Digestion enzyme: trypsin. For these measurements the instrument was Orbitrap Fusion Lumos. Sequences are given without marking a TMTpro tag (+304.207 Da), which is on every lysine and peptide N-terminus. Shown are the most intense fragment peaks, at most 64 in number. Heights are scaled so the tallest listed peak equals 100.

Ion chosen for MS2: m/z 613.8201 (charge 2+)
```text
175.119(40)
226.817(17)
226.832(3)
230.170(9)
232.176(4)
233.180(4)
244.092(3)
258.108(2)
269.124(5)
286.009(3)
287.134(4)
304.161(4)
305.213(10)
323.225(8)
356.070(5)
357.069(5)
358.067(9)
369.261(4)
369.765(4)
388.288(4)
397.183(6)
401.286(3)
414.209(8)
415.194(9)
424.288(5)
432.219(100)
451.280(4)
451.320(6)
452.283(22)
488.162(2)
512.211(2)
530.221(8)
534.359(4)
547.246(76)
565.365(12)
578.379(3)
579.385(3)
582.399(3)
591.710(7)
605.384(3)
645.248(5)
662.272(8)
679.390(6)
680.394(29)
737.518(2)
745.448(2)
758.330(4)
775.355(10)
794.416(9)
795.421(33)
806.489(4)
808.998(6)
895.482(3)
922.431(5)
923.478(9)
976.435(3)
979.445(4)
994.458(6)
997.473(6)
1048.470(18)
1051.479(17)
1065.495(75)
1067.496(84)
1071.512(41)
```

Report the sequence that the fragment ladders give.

In neutral form, the 2+ precursor at m/z 613.8201 has a mass of 1225.626 Da.

y series, C-terminal residue first, counted from water plus a proton (19.018):
y1 175.119: +156.101 = R
y2 304.161: +129.042 = E
y3 432.219: +128.058 = Q
y4 547.246: +115.027 = D
y5 662.272: +115.026 = D
y6 775.355: +113.083 = L/I
Interval from the last y ion to the full peptide (MH+): 451.28 = F with the terminal +304.21

b ladder, starting at 1.007 for a proton, read from the N-terminus:
b1 452.283: +451.276 = F with the terminal +304.21
b2 565.365: +113.082 = L/I
b3 680.394: +115.029 = D
b4 795.421: +115.027 = D
b5 923.478: +128.057 = Q
Last b -> MH+ - H2O (whole peptide): 285.14 = a gap consistent with E + R, or V + W

This spectrum was matched to FLDDQER, which has a computed mass of 1225.626 Da. Note that the steps do not separate L from I.

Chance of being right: 99%
Peak labels: 175.119: y1; 304.161: y2; 432.219: y3; 547.246: y4; 662.272: y5; 775.355: y6; 452.283: b1; 565.365: b2; 680.394: b3; 795.421: b4; 923.478: b5; 287.134: y2-NH3; 414.209: y3-H2O; 415.194: y3-NH3; 530.221: y4-NH3; 645.248: y5-NH3; 758.330: y6-NH3; 424.288: a1; 895.482: a5; 244.092: DQ internal; 258.108: QE internal; 488.162: DDQE internal; 305.213: intact tag